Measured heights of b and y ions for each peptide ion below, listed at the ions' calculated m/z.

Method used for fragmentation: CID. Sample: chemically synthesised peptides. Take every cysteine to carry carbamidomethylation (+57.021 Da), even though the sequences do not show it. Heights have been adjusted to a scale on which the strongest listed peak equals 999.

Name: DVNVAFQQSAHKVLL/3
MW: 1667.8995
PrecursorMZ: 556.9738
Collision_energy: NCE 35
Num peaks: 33
215.103 90 b2
245.186 13 y2
305.208 3 y5 2+
329.146 117 b3
340.726 15 y6 2+
344.254 6 y3
384.242 17 y7 2+
428.214 159 b4
448.272 25 y8 2+
472.349 20 y4
499.251 107 b5
512.301 75 y9 2+
585.835 194 y10 2+
599.286 20 b11 2+
609.408 8 y5
621.354 613 y11 2+
646.320 19 b6
663.333 30 b12 2+
670.888 156 y12 2+
680.445 11 y6
712.868 36 b13 2+
727.909 999 y13 2+
767.477 6 y7
769.410 86 b14 2+
774.378 27 b7
777.444 13 y14 2+
895.536 8 y8
902.437 5 b8
989.469 1 b9
1023.595 1 y9
1060.506 1 b10
1241.700 1 y11
1325.660 1 b12

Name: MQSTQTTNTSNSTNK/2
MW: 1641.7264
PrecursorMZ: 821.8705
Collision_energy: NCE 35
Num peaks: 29
260.106 173 b2
261.156 25 y2
347.138 93 b3
362.203 40 y3
433.204 13 y8 2+
448.186 82 b4
449.235 265 y4
563.278 157 y5
576.245 162 b5
648.805 33 y12 2+
650.310 444 y6
677.292 186 b6
751.358 410 y7
756.350 111 y14 2+
778.340 210 b7
865.401 605 y8
892.383 89 b8
966.449 739 y9
993.431 203 b9
1067.496 999 y10
1080.463 33 b10
1194.505 113 b11
1195.555 410 y11
1281.538 66 b12
1296.603 326 y12
1382.585 41 b13
1383.635 813 y13
1496.628 7 b14
1511.693 13 y14

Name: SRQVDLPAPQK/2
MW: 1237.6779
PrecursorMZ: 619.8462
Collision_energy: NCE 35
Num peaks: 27
244.140 41 b2
275.171 24 y2
327.203 8 y6 2+
350.193 8 b6 2+
372.199 429 b3
372.224 429 y3
384.716 5 y7 2+
398.719 8 b7 2+
434.238 14 b8 2+
434.250 14 y8 2+
443.261 55 y4
471.267 40 b4
482.764 17 b9 2+
498.280 21 y9 2+
540.314 196 y5
546.793 18 b10 2+
576.330 49 y10 2+
586.294 999 b5
653.398 741 y6
699.378 271 b6
768.425 32 y7
796.431 27 b7
867.468 763 b8
867.493 763 y8
964.521 25 b9
995.552 55 y9
1092.580 102 b10